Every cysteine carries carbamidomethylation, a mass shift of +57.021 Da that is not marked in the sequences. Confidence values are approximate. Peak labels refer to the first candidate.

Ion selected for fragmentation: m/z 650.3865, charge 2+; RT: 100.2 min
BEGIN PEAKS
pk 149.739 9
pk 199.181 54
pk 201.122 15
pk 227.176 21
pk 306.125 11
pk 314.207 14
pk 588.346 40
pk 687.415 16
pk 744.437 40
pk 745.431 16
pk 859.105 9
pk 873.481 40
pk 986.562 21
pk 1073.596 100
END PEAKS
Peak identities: 588.346: y6; 687.415: y7 +V; 744.437: y8 +G; 873.481: y9 +E; 986.562: y10 +L; 1073.596: y11 +S; 227.176: b2 +LI; 314.207: b3 +S; 199.181: a2; 201.122: internal IS
Interpretation: LISLEGVGSVLGR, 0.99
Mods: none | Chemical formula: C57H102N16O18 | Precursor mass error: +2.0 ppm | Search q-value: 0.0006 | Protein: Superoxide dismutase [Cu-Zn] (BV898_17930, A0A9X6NIG7) | Taxon: Hypsibius exemplaris

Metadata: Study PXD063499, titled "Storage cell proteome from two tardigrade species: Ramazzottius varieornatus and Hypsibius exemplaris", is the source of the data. Species in the dataset: Ramazzottius varieornatus and Hypsibius exemplaris. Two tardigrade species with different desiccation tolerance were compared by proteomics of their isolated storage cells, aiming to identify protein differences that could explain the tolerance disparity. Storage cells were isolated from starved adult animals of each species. Conditions of this sample: material: storage cells; treatment: starved 48 h. Protein digestion was performed with trypsin. The measurements used Orbitrap Exploris 480 as the mass spectrometer and HCD for fragmentation.